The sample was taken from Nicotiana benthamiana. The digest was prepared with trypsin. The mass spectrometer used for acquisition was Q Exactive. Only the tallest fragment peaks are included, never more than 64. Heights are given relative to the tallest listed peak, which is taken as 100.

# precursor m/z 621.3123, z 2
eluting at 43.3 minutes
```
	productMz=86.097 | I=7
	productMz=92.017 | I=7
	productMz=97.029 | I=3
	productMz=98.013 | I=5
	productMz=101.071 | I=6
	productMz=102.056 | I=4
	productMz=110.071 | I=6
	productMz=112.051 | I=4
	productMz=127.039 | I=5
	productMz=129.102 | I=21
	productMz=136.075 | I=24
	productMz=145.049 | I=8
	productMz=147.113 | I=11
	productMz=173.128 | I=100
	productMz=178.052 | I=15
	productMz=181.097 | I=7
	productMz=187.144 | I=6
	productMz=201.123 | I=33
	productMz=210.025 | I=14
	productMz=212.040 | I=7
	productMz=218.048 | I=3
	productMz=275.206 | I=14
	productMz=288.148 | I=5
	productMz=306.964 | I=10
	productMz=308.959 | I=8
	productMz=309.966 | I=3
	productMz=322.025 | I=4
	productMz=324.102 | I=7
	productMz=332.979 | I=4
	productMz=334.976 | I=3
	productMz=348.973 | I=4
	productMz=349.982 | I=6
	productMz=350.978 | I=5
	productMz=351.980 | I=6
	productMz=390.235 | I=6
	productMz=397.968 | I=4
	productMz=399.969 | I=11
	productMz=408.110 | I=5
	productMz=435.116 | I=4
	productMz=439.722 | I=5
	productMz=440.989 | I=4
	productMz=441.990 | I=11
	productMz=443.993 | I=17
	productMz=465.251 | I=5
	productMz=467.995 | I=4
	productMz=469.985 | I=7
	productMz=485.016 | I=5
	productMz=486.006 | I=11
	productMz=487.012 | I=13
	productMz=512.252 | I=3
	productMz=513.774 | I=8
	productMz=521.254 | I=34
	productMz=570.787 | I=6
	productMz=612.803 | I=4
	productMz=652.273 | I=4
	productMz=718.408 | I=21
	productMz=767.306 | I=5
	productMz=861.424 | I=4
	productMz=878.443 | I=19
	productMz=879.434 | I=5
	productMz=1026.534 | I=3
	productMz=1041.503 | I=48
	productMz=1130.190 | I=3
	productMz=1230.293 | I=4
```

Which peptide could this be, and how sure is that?
TVYC(cam)TNIDKK
Confidence in the match: high, 99%
Also possible: none found

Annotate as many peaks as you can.
y1 at 147.113, y2 at 275.206, y3 at 390.235, y6 at 718.408, y7 at 878.443, y7(2+) at 439.722, y8 at 1041.503, y8(2+) at 521.254, y9(2+) at 570.787, b2 at 201.123, y1-H2O at 129.102, y8-H2O(2+) at 512.252, a2 at 173.128, parent-NH3(2+) at 612.803, internal YC(cam) at 324.102, imm(L/I) at 86.097, imm(Y) at 136.075

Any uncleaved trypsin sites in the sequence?
1 missed, following K9.

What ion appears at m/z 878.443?
m/z 878.443 is due to y7, that is, the last 7 residues (CTNIDKK), charge 1+.

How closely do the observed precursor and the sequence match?
Error in ppm: -1.7 (calculated m/z 621.3134).